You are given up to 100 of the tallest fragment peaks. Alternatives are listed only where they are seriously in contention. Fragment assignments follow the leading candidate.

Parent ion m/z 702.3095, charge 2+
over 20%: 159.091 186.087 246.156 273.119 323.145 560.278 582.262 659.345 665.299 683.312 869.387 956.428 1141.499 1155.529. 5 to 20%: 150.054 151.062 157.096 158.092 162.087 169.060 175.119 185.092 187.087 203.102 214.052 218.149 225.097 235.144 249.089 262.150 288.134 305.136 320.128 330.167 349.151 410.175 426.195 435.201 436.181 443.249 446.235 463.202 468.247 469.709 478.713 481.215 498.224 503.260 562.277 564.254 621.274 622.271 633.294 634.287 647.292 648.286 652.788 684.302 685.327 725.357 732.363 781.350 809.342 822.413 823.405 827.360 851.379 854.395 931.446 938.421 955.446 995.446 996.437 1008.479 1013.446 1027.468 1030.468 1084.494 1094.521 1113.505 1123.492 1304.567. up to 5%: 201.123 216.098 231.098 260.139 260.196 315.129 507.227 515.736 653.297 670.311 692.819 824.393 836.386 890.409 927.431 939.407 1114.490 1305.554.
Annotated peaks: 218.15 is y2; 468.25 is y4; 725.36 is y6; 854.40 is y7; 955.45 is y8; 1084.49 is y9; 1155.53 is y10; 249.09 is b2; 320.13 is b3; 201.12 is y2-NH3; 836.39 is y7-H2O; 938.42 is y8-NH3; 469.71 is y8-NH3++; 185.09 is b2-CH4SO; 670.31 is parent-CH4SO++; 159.09 is imm W
Likeliest peptide: TM[+15.9949]AETEAWSYAK
Reliability: 0.99
Modifications: oxidation on M2; Chemical formula: C61H90N14O22S; Precursor error: -2.2 ppm; Matched intensity: 16%; Backbone bonds with an ion: 7 of 11; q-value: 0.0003; Measured neutral mass: 1402.604 Da

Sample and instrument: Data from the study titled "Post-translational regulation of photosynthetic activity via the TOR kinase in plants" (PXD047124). Sample source (organism): Nicotiana benthamiana. Recorded for this sample: material: leaf; treatment: biotin labelling; time: 2 h; extract: streptavidin enrichment of biotinylated proteins. Protease for the digest: trypsin. Acquisition: HCD on Q Exactive.